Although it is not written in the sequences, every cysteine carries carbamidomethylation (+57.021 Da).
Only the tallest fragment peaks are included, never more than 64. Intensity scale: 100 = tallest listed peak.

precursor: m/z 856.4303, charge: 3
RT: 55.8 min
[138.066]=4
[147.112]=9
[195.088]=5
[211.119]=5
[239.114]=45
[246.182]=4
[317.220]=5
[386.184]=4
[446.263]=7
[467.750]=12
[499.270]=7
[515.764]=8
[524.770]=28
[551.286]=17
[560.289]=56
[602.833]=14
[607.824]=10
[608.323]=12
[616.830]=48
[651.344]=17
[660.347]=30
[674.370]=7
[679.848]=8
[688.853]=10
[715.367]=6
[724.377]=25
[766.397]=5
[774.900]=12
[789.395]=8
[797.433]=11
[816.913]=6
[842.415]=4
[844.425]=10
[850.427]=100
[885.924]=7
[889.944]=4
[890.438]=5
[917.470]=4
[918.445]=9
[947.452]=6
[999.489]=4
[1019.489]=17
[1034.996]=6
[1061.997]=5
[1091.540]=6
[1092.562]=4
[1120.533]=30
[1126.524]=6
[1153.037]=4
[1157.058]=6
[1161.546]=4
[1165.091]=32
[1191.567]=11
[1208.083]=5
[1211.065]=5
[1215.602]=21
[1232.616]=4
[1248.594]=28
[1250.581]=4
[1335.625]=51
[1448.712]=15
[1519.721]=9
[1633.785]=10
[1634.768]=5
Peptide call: HTFIANLHNALSGATTEDLDEAVK (99%)
Mods: none
Formula: C111H175N31O39
Backbone bonds with an ion: 21 of 23
Peak assignments: 147.112 [y1] | 246.182 [y2] | 317.220 [y3] | 446.263 [y4] | 674.370 [y6] | 789.395 [y7] | 918.445 [y8] | 1019.489 [y9] | 1120.533 [y10] | 1191.567 [y11] | 1248.594 [y12] | 1335.625 [y13] | 1448.712 [y14] | 1519.721 [y15] | 1633.785 [y16] | 885.924 [y17++] | 999.489 [y19++] | 1034.996 [y20++] | 1091.540 [y21++] | 1165.091 [y22++] | 1215.602 [y23++] | 239.114 [b2] | 386.184 [b3] | 499.270 [b4] | 797.433 [b7] | 467.750 [b8++] | 524.770 [b9++] | 560.289 [b10++] | 616.830 [b11++] | 660.347 [b12++] | 688.853 [b13++] | 724.377 [b14++] | 774.900 [b15++] | 889.944 [b17++] | 947.452 [b18++] | 1161.546 [b22++] | 1211.065 [b23++] | 917.470 [b8-NH3] | 515.764 [b9-H2O++] | 551.286 [b10-H2O++] | 607.824 [b11-H2O++] | 608.323 [b11-NH3++] | 651.344 [b12-H2O++] | 679.848 [b13-H2O++] | 715.367 [b14-H2O++] | 766.397 [b15-NH3++] | 816.913 [b16-NH3++] | 1153.037 [b22-NH3++] | 211.119 [a2] | 850.427 [prec-H2O+++] | 890.438 [b17++ isotope]

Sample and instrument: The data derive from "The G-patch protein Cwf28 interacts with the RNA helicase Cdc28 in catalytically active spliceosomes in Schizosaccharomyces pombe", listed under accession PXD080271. The sample was prepared from Schizosaccharomyces pombe. Conditions of this sample: strain: h- cwf28-TAP::KanMX4; genotype: Cwf28 C-terminally TAP-tagged; material: tandem affinity purification eluate from cells; treatment: bait: Cwf28-TAP; medium: YE + 5S, 32 °C; extract: tandem affinity purification, tryptic digest. The proteins were cleaved with trypsin. Which instrument and fragmentation? LTQ Orbitrap Elite and HCD.